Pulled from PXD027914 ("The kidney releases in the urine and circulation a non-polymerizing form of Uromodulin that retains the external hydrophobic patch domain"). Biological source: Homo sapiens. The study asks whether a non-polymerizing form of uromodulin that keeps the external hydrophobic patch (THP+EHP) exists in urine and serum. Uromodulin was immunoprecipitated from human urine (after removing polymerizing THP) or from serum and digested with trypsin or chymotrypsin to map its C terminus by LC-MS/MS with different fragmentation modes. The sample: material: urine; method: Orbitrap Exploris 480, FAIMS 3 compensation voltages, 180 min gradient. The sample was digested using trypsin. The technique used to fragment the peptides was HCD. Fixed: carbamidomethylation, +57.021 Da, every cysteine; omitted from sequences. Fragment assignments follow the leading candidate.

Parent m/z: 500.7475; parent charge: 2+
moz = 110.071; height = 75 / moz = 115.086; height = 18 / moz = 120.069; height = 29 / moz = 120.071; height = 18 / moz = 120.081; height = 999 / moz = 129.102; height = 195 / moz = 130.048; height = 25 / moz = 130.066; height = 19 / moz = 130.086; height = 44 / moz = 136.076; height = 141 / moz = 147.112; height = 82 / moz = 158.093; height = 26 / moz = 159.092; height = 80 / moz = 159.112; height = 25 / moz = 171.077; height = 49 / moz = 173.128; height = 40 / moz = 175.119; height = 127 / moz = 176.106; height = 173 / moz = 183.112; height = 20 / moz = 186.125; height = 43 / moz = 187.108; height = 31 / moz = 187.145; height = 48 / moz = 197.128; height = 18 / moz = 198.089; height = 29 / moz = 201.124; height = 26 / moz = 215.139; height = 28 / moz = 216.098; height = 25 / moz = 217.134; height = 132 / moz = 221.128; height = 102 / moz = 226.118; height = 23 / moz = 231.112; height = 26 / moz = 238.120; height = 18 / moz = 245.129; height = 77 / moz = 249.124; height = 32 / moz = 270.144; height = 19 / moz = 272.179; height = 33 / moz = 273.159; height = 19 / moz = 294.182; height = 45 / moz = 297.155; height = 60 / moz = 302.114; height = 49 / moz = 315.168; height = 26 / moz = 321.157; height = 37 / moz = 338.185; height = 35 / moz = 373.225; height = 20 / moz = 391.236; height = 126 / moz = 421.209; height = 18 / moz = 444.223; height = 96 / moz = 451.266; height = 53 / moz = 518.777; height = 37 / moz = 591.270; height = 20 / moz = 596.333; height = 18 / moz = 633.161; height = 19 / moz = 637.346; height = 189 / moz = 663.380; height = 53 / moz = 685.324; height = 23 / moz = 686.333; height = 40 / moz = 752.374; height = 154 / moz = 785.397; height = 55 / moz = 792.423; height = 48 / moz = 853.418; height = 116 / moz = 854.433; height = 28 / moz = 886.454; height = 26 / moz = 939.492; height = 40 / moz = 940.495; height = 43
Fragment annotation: 175.12: y1 +R, 338.19: y2 +Y, 451.27: y3 +I, 637.35: y4 +W, 752.37: y5 +D, 853.42: y6 +T, 249.12: b2 +FT, 158.09: y1-NH3, 321.16: y2-NH3, 231.11: b2-H2O, 221.13: a2, 302.11: int(DW), 120.08: Imm-F, 136.08: Imm-Y, 159.09: Imm-W
Leading candidate: FTDWIYR (confidence 99%)
Modified residues: none | Elemental formula: C49H65N11O12 | Calculated mass: 999.4814 Da | Error: -1.0 ppm | Intensity explained: 49% | Bond coverage: 6 of 6 | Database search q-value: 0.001 | Source protein: Transmembrane protease serine 2 (TMPRSS2, O15393) | Species: Homo sapiens | Precursor neutral mass: 999.480 Da